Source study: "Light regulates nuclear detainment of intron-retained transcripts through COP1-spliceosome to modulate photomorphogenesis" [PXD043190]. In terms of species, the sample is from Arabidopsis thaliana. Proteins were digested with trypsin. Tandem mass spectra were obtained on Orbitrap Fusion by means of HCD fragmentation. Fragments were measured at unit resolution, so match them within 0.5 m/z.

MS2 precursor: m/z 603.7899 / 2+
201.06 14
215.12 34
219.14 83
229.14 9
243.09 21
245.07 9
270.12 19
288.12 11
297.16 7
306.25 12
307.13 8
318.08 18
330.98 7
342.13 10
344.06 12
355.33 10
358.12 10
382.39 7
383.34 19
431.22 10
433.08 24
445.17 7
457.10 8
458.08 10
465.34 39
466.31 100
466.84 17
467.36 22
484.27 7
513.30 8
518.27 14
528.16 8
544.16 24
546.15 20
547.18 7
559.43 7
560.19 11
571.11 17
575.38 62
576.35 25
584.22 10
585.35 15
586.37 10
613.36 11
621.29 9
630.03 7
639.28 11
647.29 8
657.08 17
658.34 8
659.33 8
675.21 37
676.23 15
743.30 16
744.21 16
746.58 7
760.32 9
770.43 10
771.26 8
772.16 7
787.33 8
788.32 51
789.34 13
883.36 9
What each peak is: 201.06 = y2-H2O, 215.12 = a2, 219.14 = y2, 243.09 = b2, 288.12 = y3-H2O, 306.25 = y3, 358.12 = b3, 445.17 = b4, 560.19 = b5, 675.21 = b6, 676.23 = b6 13C, 788.32 = b7, 789.34 = b7 13C, 883.36 = b8-H2O
Assignment: LEDSDDLLSSL
P(correct): 99%
Modifications: none
Elemental formula: C50H83N11O23
Precursor error: -0.9 ppm
Matched intensity: 30%
Bonds covered: 8 of 10
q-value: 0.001
Measured neutral mass: 1205.565 Da
Specificity: one end was not made by the enzyme